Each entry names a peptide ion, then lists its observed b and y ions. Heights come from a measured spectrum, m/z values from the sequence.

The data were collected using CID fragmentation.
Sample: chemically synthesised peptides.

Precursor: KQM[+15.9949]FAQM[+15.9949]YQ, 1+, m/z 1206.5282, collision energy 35
404.196[1] <b3>
457.175[1] <y3>
551.265[2] <b4>
585.234[1] <y4>
622.302[6] <b5>
656.271[2] <y5>
750.360[6] <b6>
803.339[3] <y6>
897.396[6] <b7>
950.375[6] <y7>
1060.459[32] <b8>
1078.433[100] <y8>

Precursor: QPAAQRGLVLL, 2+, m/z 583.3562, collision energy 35
226.119[1] <b2>
245.186[31] <y2>
297.156[1] <b3>
344.254[5] <y3>
355.191[1] <b7++>
368.193[1] <b4>
411.733[1] <b8++>
435.282[6] <y8++>
457.338[3] <y4>
461.267[9] <b9++>
470.801[2] <y9++>
496.251[1] <b5>
514.360[1] <y5>
517.809[100] <b10++>
519.327[2] <y10++>
652.353[1] <b6>
670.461[5] <y6>
709.374[1] <b7>
798.520[3] <y7>
822.458[2] <b8>
869.557[2] <y8>
921.526[6] <b9>
940.594[2] <y9>
1034.611[6] <b10>
1037.647[1] <y10>

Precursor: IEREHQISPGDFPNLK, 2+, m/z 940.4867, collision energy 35
374.240[1] <y3>
399.235[1] <b3>
444.235[2] <y8++>
471.293[13] <y4>
528.278[5] <b4>
544.293[1] <y10++>
574.296[1] <b10++>
608.322[1] <y11++>
618.361[65] <y5>
631.810[3] <b11++>
665.337[8] <b5>
705.344[5] <b12++>
733.388[3] <y6>
741.373[3] <y13++>
753.870[1] <b13++>
790.409[3] <y7>
793.395[12] <b6>
810.892[17] <b14++>
819.423[16] <y14++>
867.434[29] <b15++>
887.462[25] <y8>
906.479[28] <b7>
974.494[20] <y9>
993.511[17] <b8>
1087.578[7] <y10>
1090.564[1] <b9>
1147.585[1] <b10>
1215.637[3] <y11>
1262.612[100] <b11>
1352.696[4] <y12>
1409.681[18] <b12>
1481.738[1] <y13>
1506.734[1] <b13>
1620.776[2] <b14>
1637.839[1] <y14>
1733.861[1] <b15>

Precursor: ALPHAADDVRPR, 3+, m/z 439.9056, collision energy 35
136.589[1] <y2++>
175.119[1] <y1>
185.128[4] <b2>
210.124[1] <b4++>
214.640[1] <y3++>
245.642[1] <b5++>
264.174[100] <y4++>
272.172[2] <y2>
281.161[1] <b6++>
282.181[1] <b3>
321.688[5] <y5++>
396.188[1] <b8++>
414.720[1] <y7++>
419.240[1] <b4>
428.273[2] <y3>
445.722[1] <b9++>
450.238[8] <y8++>
490.277[1] <b5>
518.768[4] <y9++>
523.773[1] <b10++>
527.341[2] <y4>
561.314[1] <b6>
567.294[47] <y10++>
572.299[1] <b11++>
642.368[1] <y5>
676.341[2] <b7>
757.395[1] <y6>
791.368[16] <b8>
828.432[1] <y7>
899.469[1] <y8>

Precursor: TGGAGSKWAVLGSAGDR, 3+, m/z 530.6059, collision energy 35
159.076[1] <b2>
175.119[2] <y1>
216.098[2] <b3>
253.122[1] <y5++>
280.145[1] <b7++>
281.633[1] <y6++>
287.135[3] <b4>
290.146[2] <y2>
338.175[10] <y7++>
344.156[1] <b5>
347.167[36] <y3>
373.185[1] <b8++>
387.709[3] <y8++>
408.704[6] <b9++>
418.204[11] <y4>
423.227[1] <y9++>
431.188[4] <b6>
458.238[41] <b10++>
505.237[36] <y5>
514.780[85] <b11++>
543.291[13] <b12++>
559.283[4] <b7>
562.258[100] <y6>
580.315[1] <y11++>
586.807[15] <b13++>
622.325[41] <b14++>
623.831[7] <y12++>
650.836[3] <b15++>
652.341[12] <y13++>
675.342[18] <y7>
687.860[2] <y14++>
708.349[2] <b16++>
716.371[8] <y15++>
745.363[2] <b8>
774.410[2] <y8>
816.400[8] <b9>
845.448[1] <y9>
915.468[26] <b10>
1028.552[2] <b11>
1031.527[1] <y10>
1085.574[1] <b12>

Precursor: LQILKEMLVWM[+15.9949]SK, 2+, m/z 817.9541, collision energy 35
242.150[29] <b2>
355.234[54] <b3>
363.231[2] <b6++>
381.180[23] <y3>
390.210[2] <y6++>
455.730[6] <y7++>
468.318[22] <b4>
485.294[4] <b8++>
520.251[12] <y8++>
534.828[4] <b9++>
567.260[97] <y4>
584.299[6] <y9++>
596.413[11] <b5>
627.868[29] <b10++>
640.841[11] <y10++>
666.328[62] <y5>
697.383[59] <y11++>
701.385[4] <b11++>
725.456[37] <b6>
744.901[26] <b12++>
761.412[54] <y12++>
779.412[42] <y6>
856.496[25] <b7>
910.453[53] <y7>
969.580[41] <b8>
1039.495[86] <y8>
1068.649[100] <b9>
1167.590[76] <y9>
1254.728[42] <b10>
1280.674[49] <y10>
1393.758[27] <y11>
1401.763[13] <b11>
1488.795[3] <b12>

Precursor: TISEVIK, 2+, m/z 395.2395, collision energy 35
147.113[1] <y1>
215.139[27] <b2>
260.197[1] <y2>
288.174[1] <y5++>
302.171[1] <b3>
344.716[1] <y6++>
359.265[1] <y3>
431.214[1] <b4>
488.308[1] <y4>
530.282[1] <b5>
575.340[100] <y5>
643.366[1] <b6>
688.424[1] <y6>

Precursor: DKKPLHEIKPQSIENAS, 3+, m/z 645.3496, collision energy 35
235.142[1] <b4++>
244.129[6] <b2>
291.130[3] <y3>
360.214[7] <b6++>
372.224[3] <b3>
420.173[4] <y4>
424.735[12] <b7++>
469.277[1] <b4>
481.277[17] <b8++>
533.257[2] <y5>
543.793[6] <y10++>
545.324[19] <b9++>
582.361[3] <b5>
593.851[3] <b10++>
608.314[3] <y11++>
620.289[6] <y6>
657.880[13] <b11++>
676.844[2] <y12++>
701.396[10] <b12++>
719.420[6] <b6>
733.386[1] <y13++>
748.347[1] <y7>
757.938[59] <b13++>
781.912[14] <y14++>
822.459[83] <b14++>
845.960[27] <y15++>
848.462[4] <b7>
879.481[100] <b15++>
910.007[1] <y16++>
914.999[86] <b16++>
961.547[4] <b8>
973.495[5] <y9>
1086.579[3] <y10>
1089.641[2] <b9>
1215.622[1] <y11>
1314.753[1] <b11>
1401.785[1] <b12>

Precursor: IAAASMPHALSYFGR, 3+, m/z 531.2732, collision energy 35
175.119[1] <y1>
185.128[5] <b2>
232.140[1] <y2>
256.166[2] <b3>
271.640[1] <y4++>
315.156[1] <y5++>
327.203[1] <b4>
379.209[1] <y3>
390.197[1] <b8++>
407.216[1] <y7++>
414.235[1] <b5>
425.716[1] <b9++>
475.746[1] <y8++>
482.258[1] <b10++>
524.272[2] <y9++>
525.774[1] <b11++>
542.272[1] <y4>
545.275[1] <b6>
589.792[2] <y10++>
607.305[1] <b12++>
629.304[1] <y5>
633.308[15] <y11++>
642.328[1] <b7>
668.827[7] <y12++>
704.346[100] <y13++>
709.350[1] <b14++>
739.864[18] <y14++>
742.388[1] <y6>
779.387[1] <b8>
813.425[1] <y7>
850.424[1] <b9>
950.484[1] <y8>
963.508[1] <b10>
1047.537[1] <y9>
1050.540[1] <b11>
1178.578[1] <y10>
1265.609[1] <y11>
1336.647[1] <y12>

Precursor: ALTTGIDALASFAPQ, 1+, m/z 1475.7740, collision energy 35
462.235[1] <y4>
549.267[1] <y5>
557.329[1] <b6>
620.304[1] <y6>
672.356[2] <b7>
733.388[2] <y7>
743.393[3] <b8>
804.425[1] <y8>
856.477[6] <b9>
919.452[1] <y9>
927.515[10] <b10>
1014.547[5] <b11>
1032.536[1] <y10>
1089.557[1] <y11>
1161.615[18] <b12>
1190.605[1] <y12>
1232.652[100] <b13>
1291.653[1] <y13>
1329.705[2] <b14>
1404.737[1] <y14>